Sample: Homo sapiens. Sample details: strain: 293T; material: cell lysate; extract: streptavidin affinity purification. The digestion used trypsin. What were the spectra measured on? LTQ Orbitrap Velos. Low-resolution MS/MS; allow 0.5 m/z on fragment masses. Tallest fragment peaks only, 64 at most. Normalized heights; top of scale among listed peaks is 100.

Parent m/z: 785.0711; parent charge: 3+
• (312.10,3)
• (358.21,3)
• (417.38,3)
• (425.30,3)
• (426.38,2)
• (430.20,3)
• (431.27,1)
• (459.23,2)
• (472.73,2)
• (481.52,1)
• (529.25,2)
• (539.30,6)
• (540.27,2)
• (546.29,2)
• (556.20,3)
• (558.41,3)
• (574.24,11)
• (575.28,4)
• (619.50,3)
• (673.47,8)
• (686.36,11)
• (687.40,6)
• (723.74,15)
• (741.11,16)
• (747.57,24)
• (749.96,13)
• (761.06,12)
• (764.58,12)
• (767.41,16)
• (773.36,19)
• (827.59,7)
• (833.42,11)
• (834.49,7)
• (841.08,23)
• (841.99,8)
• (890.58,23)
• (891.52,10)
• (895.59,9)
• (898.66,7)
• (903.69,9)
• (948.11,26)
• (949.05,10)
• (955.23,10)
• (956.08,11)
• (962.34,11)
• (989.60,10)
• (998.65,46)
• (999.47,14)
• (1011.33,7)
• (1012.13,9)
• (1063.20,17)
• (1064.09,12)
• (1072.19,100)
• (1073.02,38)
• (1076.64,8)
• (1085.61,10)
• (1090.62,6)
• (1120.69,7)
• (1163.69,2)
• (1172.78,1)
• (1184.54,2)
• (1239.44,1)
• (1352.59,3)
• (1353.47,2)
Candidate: (+26)-LAFTDVSIKNFEEFFNLHR
Confidence in the match: 80%
Observed mass: 2352.191 Da
Peak labels: [(1072.19, "y17 2+"), (998.65, "y16 2+"), (948.11, "y15 2+"), (841.08, "y13 2+"), (890.58, "y14 2+"), (1063.20, "y17-H2O 2+"), (741.11, "y11 2+"), (761.06, "b13 2+"), (962.34, "y7"), (833.42, "y6"), (956.08, "b16-H2O 2+"), (686.36, "y5"), (574.24, "b5"), (989.60, "y16-H2O 2+"), (673.47, "b6"), (687.40, "y5 isotope"), (539.30, "y4"), (575.28, "b5 isotope"), (358.21, "b3"), (1352.59, "y10"), (556.20, "b5-H2O"), (312.10, "y2"), (417.38, "y6 2+"), (425.30, "y3"), (558.41, "b10 2+"), (459.23, "b4"), (540.27, "y4 isotope"), (1353.47, "y10 isotope")]